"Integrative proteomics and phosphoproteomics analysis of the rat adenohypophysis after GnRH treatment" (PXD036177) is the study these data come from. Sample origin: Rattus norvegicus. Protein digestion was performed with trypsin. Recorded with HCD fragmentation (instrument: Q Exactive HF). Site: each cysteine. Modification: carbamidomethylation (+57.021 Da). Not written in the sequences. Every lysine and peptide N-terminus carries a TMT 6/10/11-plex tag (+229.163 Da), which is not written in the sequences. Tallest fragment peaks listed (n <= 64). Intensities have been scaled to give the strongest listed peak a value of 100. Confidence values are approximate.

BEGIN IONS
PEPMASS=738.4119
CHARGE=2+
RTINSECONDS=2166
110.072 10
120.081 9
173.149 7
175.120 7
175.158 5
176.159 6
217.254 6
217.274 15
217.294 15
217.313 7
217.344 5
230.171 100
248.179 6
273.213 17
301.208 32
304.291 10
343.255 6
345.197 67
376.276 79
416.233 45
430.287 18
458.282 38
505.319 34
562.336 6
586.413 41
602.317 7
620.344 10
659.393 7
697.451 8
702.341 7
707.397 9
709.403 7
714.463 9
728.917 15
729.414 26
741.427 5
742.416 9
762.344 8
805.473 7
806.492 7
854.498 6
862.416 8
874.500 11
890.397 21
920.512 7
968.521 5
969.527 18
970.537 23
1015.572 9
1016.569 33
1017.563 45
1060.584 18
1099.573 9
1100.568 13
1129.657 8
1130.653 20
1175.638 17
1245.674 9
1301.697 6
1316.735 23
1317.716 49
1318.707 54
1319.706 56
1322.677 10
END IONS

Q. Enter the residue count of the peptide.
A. Its length is 8 residues.

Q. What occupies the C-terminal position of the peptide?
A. K = lysine.

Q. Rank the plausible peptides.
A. ADWCQPLK (prob. 0.99)

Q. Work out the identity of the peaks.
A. 230.171 tag ion | 273.213 a1 | 301.208 b1 | 376.276 y1 | 416.233 b2 | 586.413 y3 | 602.317 b3 | 697.451 y4-17 | 714.463 y4 | 762.344 b4 | 874.500 y5 | 890.397 b5 | 1060.584 y6

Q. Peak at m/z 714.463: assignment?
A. m/z 714.463 corresponds to y4, i.e. the last 4 residues (QPLK), charge 1+.

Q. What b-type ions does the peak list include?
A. b1, b2, b3, b4 and b5.

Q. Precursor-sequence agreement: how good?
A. The error is +5.7 ppm relative to the theoretical m/z of 738.4077.